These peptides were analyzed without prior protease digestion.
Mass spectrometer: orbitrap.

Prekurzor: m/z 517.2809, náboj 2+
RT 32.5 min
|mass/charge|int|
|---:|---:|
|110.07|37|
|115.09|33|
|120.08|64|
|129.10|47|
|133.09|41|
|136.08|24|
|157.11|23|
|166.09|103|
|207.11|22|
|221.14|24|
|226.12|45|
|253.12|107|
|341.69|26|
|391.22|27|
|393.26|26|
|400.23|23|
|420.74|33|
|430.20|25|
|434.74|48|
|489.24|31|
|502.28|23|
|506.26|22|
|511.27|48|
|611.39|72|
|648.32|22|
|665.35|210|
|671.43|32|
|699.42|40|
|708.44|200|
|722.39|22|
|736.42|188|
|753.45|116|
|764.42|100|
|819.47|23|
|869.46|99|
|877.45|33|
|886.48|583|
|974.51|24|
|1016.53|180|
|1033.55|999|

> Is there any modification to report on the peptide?
No modification to report.

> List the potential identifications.
* RQRSPGVSF (99%)

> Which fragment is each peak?
120.08  imm(F)
166.09  y1
253.12  y2
341.69  b6 2+
391.22  b7 2+
434.74  b8 2+
506.26  y5
511.27  b4-NH3
665.35  b6-NH3
764.42  b7-NH3
877.45  y8
1033.55  parent

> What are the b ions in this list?
b6, b7 and b8.

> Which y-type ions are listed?
y1, y2, y5 and y8.

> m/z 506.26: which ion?
The peak at m/z 506.26 is assigned to y5, which represents the last 5 residues (PGVSF), charge 1+.

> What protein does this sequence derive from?
Solute carrier family 38 member 6 (SLC38A6, Q8IZM9), residues 39 to 47.